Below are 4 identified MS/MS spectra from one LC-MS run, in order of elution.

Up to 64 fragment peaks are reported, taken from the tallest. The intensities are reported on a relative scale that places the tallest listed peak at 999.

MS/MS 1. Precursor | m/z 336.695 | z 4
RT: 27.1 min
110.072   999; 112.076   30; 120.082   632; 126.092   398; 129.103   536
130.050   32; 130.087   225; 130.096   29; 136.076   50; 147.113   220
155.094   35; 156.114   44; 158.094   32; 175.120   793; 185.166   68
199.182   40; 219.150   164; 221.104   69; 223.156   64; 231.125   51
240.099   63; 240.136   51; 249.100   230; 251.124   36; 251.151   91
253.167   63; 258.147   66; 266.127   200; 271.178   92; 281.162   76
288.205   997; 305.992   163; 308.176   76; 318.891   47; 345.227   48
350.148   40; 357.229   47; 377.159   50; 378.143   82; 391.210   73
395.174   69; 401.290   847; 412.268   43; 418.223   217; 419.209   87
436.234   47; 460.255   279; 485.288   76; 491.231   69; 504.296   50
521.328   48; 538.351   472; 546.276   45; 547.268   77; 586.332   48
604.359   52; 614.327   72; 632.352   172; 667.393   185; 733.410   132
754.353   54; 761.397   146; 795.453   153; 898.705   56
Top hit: (+42.01)-IQKHQEHILR, 99%
Peak labels:
110.072   999 = imm H; 112.076   30 = ?; 120.082   632 = ?; 126.092   398 = ?; 129.103   536 = ?
130.050   32 = ?; 130.087   225 = ?; 130.096   29 = ?; 136.076   50 = ?; 147.113   220 = ?
155.094   35 = ?; 156.114   44 = ?; 158.094   32 = y1-NH3; 175.120   793 = y1; 185.166   68 = ?
199.182   40 = ?; 219.150   164 = ?; 221.104   69 = ?; 223.156   64 = int. HI-CO; 231.125   51 = ?
240.099   63 = ?; 240.136   51 = ?; 249.100   230 = ?; 251.124   36 = ?; 251.151   91 = int. HI
253.167   63 = ?; 258.147   66 = ?; 266.127   200 = int. HQ; 271.178   92 = y2-NH3; 281.162   76 = ?
288.205   997 = y2; 305.992   163 = ?; 308.176   76 = ?; 318.891   47 = ?; 345.227   48 = ?
350.148   40 = ?; 357.229   47 = ?; 377.159   50 = ?; 378.143   82 = ?; 391.210   73 = ?
395.174   69 = ?; 401.290   847 = y3; 412.268   43 = ?; 418.223   217 = ?; 419.209   87 = ?
436.234   47 = ?; 460.255   279 = ?; 485.288   76 = ?; 491.231   69 = ?; 504.296   50 = ?
521.328   48 = y4-NH3; 538.351   472 = y4; 546.276   45 = ?; 547.268   77 = ?; 586.332   48 = ?
604.359   52 = ?; 614.327   72 = ?; 632.352   172 = ?; 667.393   185 = y5; 733.410   132 = ?
754.353   54 = ?; 761.397   146 = ?; 795.453   153 = y6; 898.705   56 = ?

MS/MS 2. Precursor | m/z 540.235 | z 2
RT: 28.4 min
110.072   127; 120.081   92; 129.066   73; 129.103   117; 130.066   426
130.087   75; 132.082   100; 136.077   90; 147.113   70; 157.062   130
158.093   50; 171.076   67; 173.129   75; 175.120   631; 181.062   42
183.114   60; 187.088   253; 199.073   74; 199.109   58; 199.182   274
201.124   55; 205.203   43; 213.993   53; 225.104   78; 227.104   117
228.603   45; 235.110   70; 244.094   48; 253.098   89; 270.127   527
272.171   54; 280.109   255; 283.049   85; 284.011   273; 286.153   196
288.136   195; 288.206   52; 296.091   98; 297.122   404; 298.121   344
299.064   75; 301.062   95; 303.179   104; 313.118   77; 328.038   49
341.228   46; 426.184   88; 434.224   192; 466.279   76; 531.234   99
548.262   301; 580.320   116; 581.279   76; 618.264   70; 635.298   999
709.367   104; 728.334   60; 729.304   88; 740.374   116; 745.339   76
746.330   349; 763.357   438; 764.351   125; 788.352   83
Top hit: EWQ(+0.98)SNMQR, 90%; else EWQSNMQR isolated at M+1, 5%
Either deamidation, or the instrument picked a heavier isotope.
Peak labels, assuming the first:
110.072   127 = ?; 120.081   92 = ?; 129.066   73 = ?; 129.103   117 = ?; 130.066   426 = ?
130.087   75 = ?; 132.082   100 = ?; 136.077   90 = ?; 147.113   70 = ?; 157.062   130 = ?
158.093   50 = y1-NH3; 171.076   67 = ?; 173.129   75 = ?; 175.120   631 = y1; 181.062   42 = ?
183.114   60 = ?; 187.088   253 = ?; 199.073   74 = ?; 199.109   58 = ?; 199.182   274 = ?
201.124   55 = ?; 205.203   43 = ?; 213.993   53 = ?; 225.104   78 = ?; 227.104   117 = ?
228.603   45 = ?; 235.110   70 = ?; 244.094   48 = ?; 253.098   89 = ?; 270.127   527 = ?
272.171   54 = ?; 280.109   255 = ?; 283.049   85 = ?; 284.011   273 = ?; 286.153   196 = y2-NH3
288.136   195 = a2; 288.206   52 = ?; 296.091   98 = ?; 297.122   404 = ?; 298.121   344 = b2-H2O
299.064   75 = ?; 301.062   95 = ?; 303.179   104 = y2; 313.118   77 = ?; 328.038   49 = ?
341.228   46 = ?; 426.184   88 = ?; 434.224   192 = y3; 466.279   76 = ?; 531.234   99 = prec-H2O^2
548.262   301 = y4; 580.320   116 = ?; 581.279   76 = ?; 618.264   70 = y5-NH3; 635.298   999 = y5
709.367   104 = ?; 728.334   60 = ?; 729.304   88 = ?; 740.374   116 = ?; 745.339   76 = ?
746.330   349 = y6-H2O; 763.357   438 = ?; 764.351   125 = y6; 788.352   83 = ?

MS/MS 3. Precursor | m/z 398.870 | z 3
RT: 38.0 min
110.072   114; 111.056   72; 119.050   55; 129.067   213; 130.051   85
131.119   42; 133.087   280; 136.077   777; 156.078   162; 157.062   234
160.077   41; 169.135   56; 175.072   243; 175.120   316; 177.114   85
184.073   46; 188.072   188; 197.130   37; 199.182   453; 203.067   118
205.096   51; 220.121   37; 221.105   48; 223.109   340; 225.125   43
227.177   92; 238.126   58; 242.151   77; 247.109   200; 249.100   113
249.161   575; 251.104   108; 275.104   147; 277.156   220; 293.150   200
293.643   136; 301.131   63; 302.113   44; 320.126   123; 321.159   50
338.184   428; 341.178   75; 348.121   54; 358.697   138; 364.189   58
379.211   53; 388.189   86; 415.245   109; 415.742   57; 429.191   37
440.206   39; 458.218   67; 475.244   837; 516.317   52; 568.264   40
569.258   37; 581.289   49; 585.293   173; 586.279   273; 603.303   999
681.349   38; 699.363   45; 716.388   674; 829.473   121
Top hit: N(+0.98)SYLIQHYR, 99%
Peak labels:
110.072   114 = imm H; 111.056   72 = ?; 119.050   55 = ?; 129.067   213 = ?; 130.051   85 = ?
131.119   42 = ?; 133.087   280 = ?; 136.077   777 = imm Y; 156.078   162 = ?; 157.062   234 = ?
160.077   41 = ?; 169.135   56 = ?; 175.072   243 = a2; 175.120   316 = y1; 177.114   85 = ?
184.073   46 = ?; 188.072   188 = ?; 197.130   37 = ?; 199.182   453 = int. LI-CO; 203.067   118 = b2
205.096   51 = ?; 220.121   37 = ?; 221.105   48 = ?; 223.109   340 = int. SY-CO; 225.125   43 = ?
227.177   92 = int. LI; 238.126   58 = y3^2; 242.151   77 = int. IQ; 247.109   200 = ?; 249.100   113 = ?
249.161   575 = int. YL-CO; 251.104   108 = int. SY; 275.104   147 = ?; 277.156   220 = int. YL; 293.150   200 = ?
293.643   136 = y4-NH3^2; 301.131   63 = int. HY; 302.113   44 = ?; 320.126   123 = ?; 321.159   50 = y2-NH3
338.184   428 = y2; 341.178   75 = ?; 348.121   54 = b3-H2O; 358.697   138 = y5^2; 364.189   58 = int. SYL
379.211   53 = int. IQH; 388.189   86 = ?; 415.245   109 = y6^2; 415.742   57 = ?; 429.191   37 = int. QHY
440.206   39 = ?; 458.218   67 = y3-NH3; 475.244   837 = y3; 516.317   52 = ?; 568.264   40 = ?
569.258   37 = ?; 581.289   49 = ?; 585.293   173 = y4-H2O; 586.279   273 = y4-NH3; 603.303   999 = y4
681.349   38 = ?; 699.363   45 = y5-NH3; 716.388   674 = y5; 829.473   121 = y6

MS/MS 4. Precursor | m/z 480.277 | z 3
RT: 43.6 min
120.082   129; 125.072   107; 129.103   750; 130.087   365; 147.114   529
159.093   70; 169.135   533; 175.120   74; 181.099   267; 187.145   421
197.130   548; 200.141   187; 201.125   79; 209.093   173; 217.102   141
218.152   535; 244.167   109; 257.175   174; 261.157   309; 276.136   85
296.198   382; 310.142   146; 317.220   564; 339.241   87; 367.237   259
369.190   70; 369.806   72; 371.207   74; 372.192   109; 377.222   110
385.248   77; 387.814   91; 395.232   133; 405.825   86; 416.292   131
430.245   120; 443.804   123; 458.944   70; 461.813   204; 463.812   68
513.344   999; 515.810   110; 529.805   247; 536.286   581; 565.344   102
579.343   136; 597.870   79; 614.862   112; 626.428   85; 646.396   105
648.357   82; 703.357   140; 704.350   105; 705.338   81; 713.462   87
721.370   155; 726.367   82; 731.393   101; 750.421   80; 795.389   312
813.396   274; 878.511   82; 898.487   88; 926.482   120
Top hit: M(+15.99)PPRDLSLPVVAK, 99%
Peak labels:
120.082   129 = ?; 125.072   107 = ?; 129.103   750 = y1-H2O; 130.087   365 = y1-NH3; 147.114   529 = y1
159.093   70 = ?; 169.135   533 = ?; 175.120   74 = ?; 181.099   267 = b2-CH4SO; 187.145   421 = ?
197.130   548 = ?; 200.141   187 = y2-H2O; 201.125   79 = y2-NH3; 209.093   173 = ?; 217.102   141 = a2
218.152   535 = y2; 244.167   109 = ?; 257.175   174 = y5^2; 261.157   309 = ?; 276.136   85 = ?
296.198   382 = int. PVV; 310.142   146 = ?; 317.220   564 = y3; 339.241   87 = ?; 367.237   259 = int. PVVA
369.190   70 = int. PRD; 369.806   72 = ?; 371.207   74 = ?; 372.192   109 = ?; 377.222   110 = ?
385.248   77 = ?; 387.814   91 = ?; 395.232   133 = ?; 405.825   86 = ?; 416.292   131 = y4
430.245   120 = ?; 443.804   123 = ?; 458.944   70 = prec-CH4SO^3; 461.813   204 = ?; 463.812   68 = ?
513.344   999 = y5; 515.810   110 = ?; 529.805   247 = ?; 536.286   581 = ?; 565.344   102 = ?
579.343   136 = ?; 597.870   79 = y11^2; 614.862   112 = ?; 626.428   85 = y6; 646.396   105 = y12^2
648.357   82 = ?; 703.357   140 = ?; 704.350   105 = ?; 705.338   81 = ?; 713.462   87 = y7
721.370   155 = ?; 726.367   82 = b6; 731.393   101 = ?; 750.421   80 = ?; 795.389   312 = b7-H2O
813.396   274 = b7; 878.511   82 = ?; 898.487   88 = a8; 926.482   120 = b8

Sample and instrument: The sample was sourced from Homo sapiens. Digested with trypsin. The peptide ions were fragmented by HCD.